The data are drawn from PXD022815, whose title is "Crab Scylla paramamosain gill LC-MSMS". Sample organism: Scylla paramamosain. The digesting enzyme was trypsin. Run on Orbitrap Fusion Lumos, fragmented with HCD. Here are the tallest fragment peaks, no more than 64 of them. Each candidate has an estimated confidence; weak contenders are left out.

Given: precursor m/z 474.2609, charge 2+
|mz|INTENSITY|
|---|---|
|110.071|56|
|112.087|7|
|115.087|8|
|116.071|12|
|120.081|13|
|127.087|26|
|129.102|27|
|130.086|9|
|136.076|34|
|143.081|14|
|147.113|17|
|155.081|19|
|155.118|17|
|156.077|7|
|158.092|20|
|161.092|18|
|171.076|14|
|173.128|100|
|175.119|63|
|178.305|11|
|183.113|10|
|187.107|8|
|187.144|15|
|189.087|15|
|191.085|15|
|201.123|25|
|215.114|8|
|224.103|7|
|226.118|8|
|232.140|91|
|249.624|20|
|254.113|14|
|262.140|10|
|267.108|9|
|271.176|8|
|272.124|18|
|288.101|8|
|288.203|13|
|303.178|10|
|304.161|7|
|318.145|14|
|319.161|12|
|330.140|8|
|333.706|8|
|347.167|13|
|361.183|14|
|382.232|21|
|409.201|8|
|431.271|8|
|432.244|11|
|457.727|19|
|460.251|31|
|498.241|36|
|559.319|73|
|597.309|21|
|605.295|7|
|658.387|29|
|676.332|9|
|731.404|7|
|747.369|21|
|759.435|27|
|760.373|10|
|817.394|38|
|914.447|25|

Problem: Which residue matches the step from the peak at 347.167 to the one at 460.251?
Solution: The residue matching the gap of 113.084 is leucine or isoleucine (L/I), residue mass 113.084.

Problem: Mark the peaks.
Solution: {"imm(R-17)": 112.087, "y_1-17": 158.092, "a_2": 161.092, "b_2-18": 171.076, "y_1": 175.119, "b_2": 189.087, "y_2-17": 215.114, "y_2": 232.140, "a_3": 262.140, "b_3-18": 272.124, "y_3-17": 330.140, "y_3": 347.167, "y_4": 460.251, "y_5": 559.319, "y_6": 658.387, "y_7": 759.435}

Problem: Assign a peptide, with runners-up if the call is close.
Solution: TSTVVLDGR
Estimated probability: 99%
Close rivals: none in contention

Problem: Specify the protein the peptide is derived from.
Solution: Discoidal lipoprotein and beta-glucan binding protein (A0A7T1ND56), residues 2088 to 2096; it is shared, with other genes numbering 1.

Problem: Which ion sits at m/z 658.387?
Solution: m/z 658.387 is identified as y_6, representing the last 6 residues (VVLDGR), charge 1+.

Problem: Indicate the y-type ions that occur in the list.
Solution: y1, y2, y3, y4, y5, y6 and y7.